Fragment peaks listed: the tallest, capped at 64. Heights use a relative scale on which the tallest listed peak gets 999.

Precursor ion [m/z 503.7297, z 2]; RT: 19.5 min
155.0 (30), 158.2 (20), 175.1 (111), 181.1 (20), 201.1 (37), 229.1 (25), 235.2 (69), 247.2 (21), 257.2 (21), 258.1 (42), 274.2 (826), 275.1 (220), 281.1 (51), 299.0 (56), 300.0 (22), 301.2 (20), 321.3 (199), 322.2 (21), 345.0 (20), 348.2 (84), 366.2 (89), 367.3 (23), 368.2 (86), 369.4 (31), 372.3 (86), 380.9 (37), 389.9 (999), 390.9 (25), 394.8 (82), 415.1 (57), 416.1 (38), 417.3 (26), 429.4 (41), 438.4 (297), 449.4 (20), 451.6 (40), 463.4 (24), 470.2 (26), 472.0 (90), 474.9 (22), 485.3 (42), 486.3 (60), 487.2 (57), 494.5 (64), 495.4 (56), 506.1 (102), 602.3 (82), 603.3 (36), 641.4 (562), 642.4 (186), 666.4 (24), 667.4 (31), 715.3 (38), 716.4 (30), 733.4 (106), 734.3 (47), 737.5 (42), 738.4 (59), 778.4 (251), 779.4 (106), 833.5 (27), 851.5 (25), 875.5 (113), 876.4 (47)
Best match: MPHHDDVR 98%
Intensity explained: 69%
Bond coverage: 5 of 7
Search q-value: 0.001
Order not fixed by the main ion series: H4-D6
Annotated peaks:
y1 +R	175.1
y2 +V	274.2
y5 +HDD	641.4
y5^2+	321.3
y6 +H	778.4
y6^2+	389.9
y7 +P	875.5
y7^2+	438.4
b2 +MP	229.1
b3 +H	366.2
b6 +HDD	733.4
y1-NH3	158.2
y2-NH3	257.2
y3-NH3	372.3
b3-H2O	348.2
b4-H2O	485.3
b6-H2O	715.3
a2	201.1
b3 isotope	367.3
y5 isotope	642.4
b6 isotope	734.3
y6 isotope	779.4
y7 isotope	876.4

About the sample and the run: The sample: organism: enrichment culture (Acetobacterium wieringae and Comamonas sp.); material: cells; medium: H2/bicarbonate minimal medium; treatment: isoprene; time: 10 days. The digestion used trypsin. Acquisition details: instrument Orbitrap Fusion Lumos, fragmentation HCD. Fragment m/z values are accurate only to about 0.5.